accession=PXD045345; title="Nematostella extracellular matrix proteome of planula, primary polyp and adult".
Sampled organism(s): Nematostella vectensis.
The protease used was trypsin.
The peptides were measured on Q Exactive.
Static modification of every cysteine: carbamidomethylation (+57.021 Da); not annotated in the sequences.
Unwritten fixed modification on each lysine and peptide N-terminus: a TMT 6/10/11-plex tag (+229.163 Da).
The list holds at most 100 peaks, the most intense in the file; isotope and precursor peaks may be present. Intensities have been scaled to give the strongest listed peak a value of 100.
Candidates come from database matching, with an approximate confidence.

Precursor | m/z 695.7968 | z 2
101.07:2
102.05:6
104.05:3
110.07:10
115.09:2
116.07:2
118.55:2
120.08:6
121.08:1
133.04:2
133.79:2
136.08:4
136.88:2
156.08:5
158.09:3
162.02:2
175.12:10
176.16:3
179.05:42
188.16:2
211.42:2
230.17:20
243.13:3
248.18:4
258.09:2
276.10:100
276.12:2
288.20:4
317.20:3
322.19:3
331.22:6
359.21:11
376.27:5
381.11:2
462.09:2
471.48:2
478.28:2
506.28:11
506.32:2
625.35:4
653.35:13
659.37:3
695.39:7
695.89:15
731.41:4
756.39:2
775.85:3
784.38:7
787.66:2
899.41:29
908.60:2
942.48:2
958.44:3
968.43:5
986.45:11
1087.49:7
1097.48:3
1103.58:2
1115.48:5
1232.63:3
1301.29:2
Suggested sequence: EFFMDSEPC
Confidence: 99%
Modifications: only the fixed ones | Molecular formula: C58[13C]4H88N11[15N]O20S2 | Calculated monoisotopic mass: 1389.5784 Da | Precursor error: +0.5 ppm | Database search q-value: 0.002 | Protein: Failed axon connections homolog (NEMVEDRAFT_v1g98829, A7RZI7) | Protein positions: 174-182 | Taxon: Nematostella vectensis | Peptide ends: one end was not made by the enzyme
Interpreted peaks:
276.10 → y2
179.05 → y1
899.41 → b5
230.17 → tag ion
653.35 → b3
506.28 → b2
986.45 → b6
359.21 → b1
1087.49 → a7
784.38 → b4
102.05 → immonium E
120.08 → immonium F
331.22 → a1
968.43 → b6-H2O
1115.48 → b7
625.35 → a3
104.05 → immonium M
1097.48 → b7-H2O
478.28 → a2
756.39 → a4
133.04 → immonium C(cam)
258.09 → y2-H2O
121.08 → immonium F isotope